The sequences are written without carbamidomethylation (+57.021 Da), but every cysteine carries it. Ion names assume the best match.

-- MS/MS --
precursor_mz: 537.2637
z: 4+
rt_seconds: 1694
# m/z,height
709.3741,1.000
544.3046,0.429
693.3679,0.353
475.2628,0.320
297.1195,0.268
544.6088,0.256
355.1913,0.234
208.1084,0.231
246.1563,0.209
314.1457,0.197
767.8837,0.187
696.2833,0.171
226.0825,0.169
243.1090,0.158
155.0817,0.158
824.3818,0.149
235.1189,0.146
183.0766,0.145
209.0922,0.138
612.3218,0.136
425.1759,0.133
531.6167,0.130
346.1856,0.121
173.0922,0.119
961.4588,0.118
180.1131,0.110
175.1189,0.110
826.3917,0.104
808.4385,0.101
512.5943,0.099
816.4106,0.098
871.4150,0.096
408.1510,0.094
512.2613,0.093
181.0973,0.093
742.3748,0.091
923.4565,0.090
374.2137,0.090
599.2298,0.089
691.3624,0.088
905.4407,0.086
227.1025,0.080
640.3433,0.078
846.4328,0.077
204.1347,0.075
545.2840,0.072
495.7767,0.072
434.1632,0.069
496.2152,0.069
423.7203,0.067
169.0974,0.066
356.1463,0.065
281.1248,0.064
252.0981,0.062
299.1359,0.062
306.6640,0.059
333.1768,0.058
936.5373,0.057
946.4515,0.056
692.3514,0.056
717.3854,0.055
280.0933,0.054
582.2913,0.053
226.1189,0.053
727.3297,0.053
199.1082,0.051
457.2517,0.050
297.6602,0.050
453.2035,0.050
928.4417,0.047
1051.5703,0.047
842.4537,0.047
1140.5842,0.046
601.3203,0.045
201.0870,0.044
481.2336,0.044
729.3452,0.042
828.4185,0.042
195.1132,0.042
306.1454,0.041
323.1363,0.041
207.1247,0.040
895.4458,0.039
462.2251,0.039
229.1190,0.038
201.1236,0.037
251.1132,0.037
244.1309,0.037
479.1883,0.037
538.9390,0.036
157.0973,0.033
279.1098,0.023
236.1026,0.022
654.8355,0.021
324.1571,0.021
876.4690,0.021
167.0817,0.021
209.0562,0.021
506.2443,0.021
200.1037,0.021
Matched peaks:
  175.1189 y1 +R
  374.2137 y3 +AQ
  475.2628 y4 +T
  612.3218 y5 +H
  306.6640 y5^2+
  709.3741 y6 +P
  355.1913 y6^2+
  808.4385 y7 +V
  936.5373 y8 +K
  1051.5703 y9 +D
  654.8355 y11^2+ +EQ
  767.8837 y13^2+ +PE
  512.2613 y13^3+
  816.4106 y14^2+ +P
  544.6088 y14^3+
  201.0870 b2 +EA
  457.2517 y4-H2O
  297.6602 y5-H2O^2+
  691.3624 y6-H2O
  692.3514 y6-NH3
  346.1856 y6-H2O^2+
  183.0766 b2-H2O
  297.1195 b3-H2O
  425.1759 b4-H2O
  496.2152 b5-H2O
  173.0922 a2
  306.1454 int(PPE-H2O)
  314.1457 int(ANQ)
  324.1571 int(PPE)
  356.1463 int(PEE)
  599.2298 int(PEEQD)
  696.2833 int(PPEEQD)
  727.3297 int(PEEQDK)
  512.5943 y13^3+ M+1
What it could be:
* EANQAPPEEQDKVPHTAQR with an M+1 precursor - 0.90
Modified residues: none; Theoretical neutral mass: 2144.0247 Da; Matched intensity: 47%; Protein: Alpha-N-acetylgalactosaminide alpha-2,6-sialyltransferase 1 (ST6GALNAC1, Q9NSC7); Position in protein: 103-121; Taxon: Homo sapiens; Observed mass: 2145.026 Da (M+1 peak); Stretches of unproven order: E1-A2, N3-A5, P7-E8, E9-Q10, A17-Q18

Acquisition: Organism: Homo sapiens. Sample details: material: colon mucosa biopsy; clinical group: rheumatoid arthritis, gastrointestinal healthy; method: label-free LC-MS/MS, Q Exactive Plus, positive DDA. enzyme=trypsin. Fragmentation was carried out by HCD.